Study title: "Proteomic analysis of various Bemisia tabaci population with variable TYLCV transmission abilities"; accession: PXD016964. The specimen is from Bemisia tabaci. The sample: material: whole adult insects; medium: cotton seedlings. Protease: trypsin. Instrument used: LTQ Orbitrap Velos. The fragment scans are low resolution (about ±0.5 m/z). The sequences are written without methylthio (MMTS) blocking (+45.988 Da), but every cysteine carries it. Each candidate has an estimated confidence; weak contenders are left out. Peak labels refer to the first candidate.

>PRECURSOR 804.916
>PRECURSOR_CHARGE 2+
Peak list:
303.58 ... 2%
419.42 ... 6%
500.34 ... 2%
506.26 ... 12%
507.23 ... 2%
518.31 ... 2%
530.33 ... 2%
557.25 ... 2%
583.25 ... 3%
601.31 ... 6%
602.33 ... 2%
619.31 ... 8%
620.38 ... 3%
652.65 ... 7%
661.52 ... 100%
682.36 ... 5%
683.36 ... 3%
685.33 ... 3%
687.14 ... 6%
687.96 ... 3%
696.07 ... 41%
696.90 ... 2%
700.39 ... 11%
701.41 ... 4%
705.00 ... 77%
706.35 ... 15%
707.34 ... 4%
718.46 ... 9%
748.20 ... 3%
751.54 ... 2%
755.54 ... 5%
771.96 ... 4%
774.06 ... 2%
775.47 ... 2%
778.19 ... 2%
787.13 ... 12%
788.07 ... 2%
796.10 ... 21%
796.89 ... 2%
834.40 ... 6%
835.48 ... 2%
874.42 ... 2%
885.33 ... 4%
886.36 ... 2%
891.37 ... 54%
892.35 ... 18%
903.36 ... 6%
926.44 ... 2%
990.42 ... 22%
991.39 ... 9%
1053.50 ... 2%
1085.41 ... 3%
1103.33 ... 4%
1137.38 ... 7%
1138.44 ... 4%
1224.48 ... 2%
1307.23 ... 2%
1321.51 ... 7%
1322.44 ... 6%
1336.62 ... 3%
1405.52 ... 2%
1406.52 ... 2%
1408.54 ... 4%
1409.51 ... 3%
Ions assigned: 506.26 [y5], 706.35 [y7 +SL], 834.40 [y8 +Q], 891.37 [y9 +G], 661.52 [y13++], 705.00 [y14++ +S], 755.54 [y15++ +T], 718.46 [b7], 903.36 [b9 +GQ], 874.42 [y9-NH3], 696.07 [y14-H2O++], 700.39 [b7-H2O], 885.33 [b9-H2O], 990.42 [b10 or y10], 796.10 [parent-H2O++], 507.23 [y5 iso1], 701.41 [b7-H2O iso1], 707.34 [y7 iso1], 835.48 [y8 iso1], 892.35 [y9 iso1]
Peptide: VTSPSFVGQSLSSQGK
Probability: 99%
Could also be: none
PTMs: none; Chemical formula: C69H113N19O25; Matched intensity: 72%; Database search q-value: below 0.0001; Protein's organism: Bemisia tabaci; Order taken from the database: P4-V7, S10-L11, S12-K16